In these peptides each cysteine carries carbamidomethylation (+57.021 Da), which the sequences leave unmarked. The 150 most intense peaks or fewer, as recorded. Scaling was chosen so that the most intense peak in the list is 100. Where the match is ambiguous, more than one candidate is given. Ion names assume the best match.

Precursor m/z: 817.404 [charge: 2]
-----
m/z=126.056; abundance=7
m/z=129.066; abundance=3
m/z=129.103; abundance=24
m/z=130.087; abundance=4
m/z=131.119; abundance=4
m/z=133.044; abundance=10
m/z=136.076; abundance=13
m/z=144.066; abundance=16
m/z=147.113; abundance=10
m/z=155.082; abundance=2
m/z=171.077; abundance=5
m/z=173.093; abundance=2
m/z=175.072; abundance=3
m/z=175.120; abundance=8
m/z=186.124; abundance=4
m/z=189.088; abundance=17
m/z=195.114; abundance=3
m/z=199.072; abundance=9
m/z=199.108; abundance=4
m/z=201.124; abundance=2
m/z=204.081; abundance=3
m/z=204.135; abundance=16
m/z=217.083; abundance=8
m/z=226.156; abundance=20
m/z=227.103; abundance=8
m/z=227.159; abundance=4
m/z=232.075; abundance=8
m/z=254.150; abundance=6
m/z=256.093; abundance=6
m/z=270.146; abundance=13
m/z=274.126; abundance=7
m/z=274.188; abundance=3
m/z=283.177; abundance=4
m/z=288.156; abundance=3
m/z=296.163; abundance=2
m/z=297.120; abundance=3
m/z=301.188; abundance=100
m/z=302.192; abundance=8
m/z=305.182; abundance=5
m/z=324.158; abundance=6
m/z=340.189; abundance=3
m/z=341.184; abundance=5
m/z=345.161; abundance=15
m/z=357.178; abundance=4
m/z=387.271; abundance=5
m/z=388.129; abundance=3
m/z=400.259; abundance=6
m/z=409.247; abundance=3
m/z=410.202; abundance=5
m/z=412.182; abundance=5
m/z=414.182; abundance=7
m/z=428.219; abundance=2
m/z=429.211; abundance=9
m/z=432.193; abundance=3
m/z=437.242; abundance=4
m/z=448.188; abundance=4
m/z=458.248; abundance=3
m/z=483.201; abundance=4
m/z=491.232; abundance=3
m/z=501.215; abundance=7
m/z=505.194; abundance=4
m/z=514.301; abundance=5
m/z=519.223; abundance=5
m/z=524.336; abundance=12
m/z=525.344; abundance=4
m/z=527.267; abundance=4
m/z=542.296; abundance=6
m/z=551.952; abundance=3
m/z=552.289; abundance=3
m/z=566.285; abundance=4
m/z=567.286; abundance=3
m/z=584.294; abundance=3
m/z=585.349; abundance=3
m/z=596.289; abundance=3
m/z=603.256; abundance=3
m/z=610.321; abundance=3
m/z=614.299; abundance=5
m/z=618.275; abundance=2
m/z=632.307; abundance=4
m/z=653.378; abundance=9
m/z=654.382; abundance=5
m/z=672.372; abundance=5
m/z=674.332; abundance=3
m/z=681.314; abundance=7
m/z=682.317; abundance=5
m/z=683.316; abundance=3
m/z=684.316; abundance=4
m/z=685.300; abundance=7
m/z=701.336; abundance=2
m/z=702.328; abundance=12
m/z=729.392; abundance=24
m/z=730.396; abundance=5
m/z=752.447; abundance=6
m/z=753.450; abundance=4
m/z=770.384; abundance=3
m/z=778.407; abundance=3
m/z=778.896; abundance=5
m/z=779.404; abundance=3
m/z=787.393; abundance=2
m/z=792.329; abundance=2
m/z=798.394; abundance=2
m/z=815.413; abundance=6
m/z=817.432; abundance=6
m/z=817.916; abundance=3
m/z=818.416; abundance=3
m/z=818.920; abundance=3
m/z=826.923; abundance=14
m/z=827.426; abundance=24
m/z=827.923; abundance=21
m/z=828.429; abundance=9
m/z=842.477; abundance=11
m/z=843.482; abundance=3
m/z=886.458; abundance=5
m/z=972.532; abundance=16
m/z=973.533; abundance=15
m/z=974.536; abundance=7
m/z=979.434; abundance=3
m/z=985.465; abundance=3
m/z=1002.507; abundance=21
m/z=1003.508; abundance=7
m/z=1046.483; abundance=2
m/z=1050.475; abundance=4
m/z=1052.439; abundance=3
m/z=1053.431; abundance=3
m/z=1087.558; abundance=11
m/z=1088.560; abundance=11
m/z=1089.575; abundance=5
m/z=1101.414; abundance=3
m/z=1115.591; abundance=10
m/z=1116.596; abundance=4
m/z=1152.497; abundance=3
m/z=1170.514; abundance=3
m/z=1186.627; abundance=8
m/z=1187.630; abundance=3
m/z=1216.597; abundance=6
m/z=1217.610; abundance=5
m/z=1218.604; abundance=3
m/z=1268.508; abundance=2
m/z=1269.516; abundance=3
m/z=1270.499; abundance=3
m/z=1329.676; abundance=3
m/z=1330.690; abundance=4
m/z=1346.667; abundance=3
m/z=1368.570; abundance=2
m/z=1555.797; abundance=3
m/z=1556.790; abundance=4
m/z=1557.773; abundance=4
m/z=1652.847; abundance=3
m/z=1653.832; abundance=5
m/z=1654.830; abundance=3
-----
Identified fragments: 147.113 y_1, 204.135 y_2, 301.188 y_3, 400.259 y_4, 514.301 y_5, 672.372 y_7, 729.392 y_8, 842.477 y_9, 1002.507 y_10, 1115.591 y_11, 1186.627 y_12, 1346.667 y_13, 175.072 b_2, 288.156 b_3, 448.188 b_4, 519.223 b_5, 632.307 b_6, 129.103 y_1-18, 130.087 y_1-17, 186.124 y_2-18, 283.177 y_3-18, 270.146 b_3-18, 501.215 b_5-18, 614.299 b_6-18, 491.232 a_5, 254.150 internal-VPG, 345.161 internal-LCA, 432.193 internal-SLCA, 458.248 internal-LCAL, 505.194 internal-CALC, 133.044 imm. C(cam), 302.192 y_3 M+1, 730.396 y_8 M+1, 843.482 y_9 M+1, 1003.508 y_10 M+1, 1116.596 y_11 M+1, 1187.630 y_12 M+1
Shortlist: {"SSLCALCIGSANVPGK": "near certain, 99%"}
Modified residues: only the fixed ones
Molecular formula: C67H116N20O23S2
Theoretical neutral mass: 1632.7964 Da
Share of listed intensity explained: 37%
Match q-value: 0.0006
Observed mass: 1632.793 Da
Specificity: one end was not made by the enzyme

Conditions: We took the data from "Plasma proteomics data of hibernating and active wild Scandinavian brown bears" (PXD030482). Sampled organism(s): Ursus arctos arctos. Sample conditions: material: blood plasma (EDTA); extract: 50K MWCO filter permeate. Peptides were generated by digestion with trypsin. Instrument: Q Exactive HF, HCD.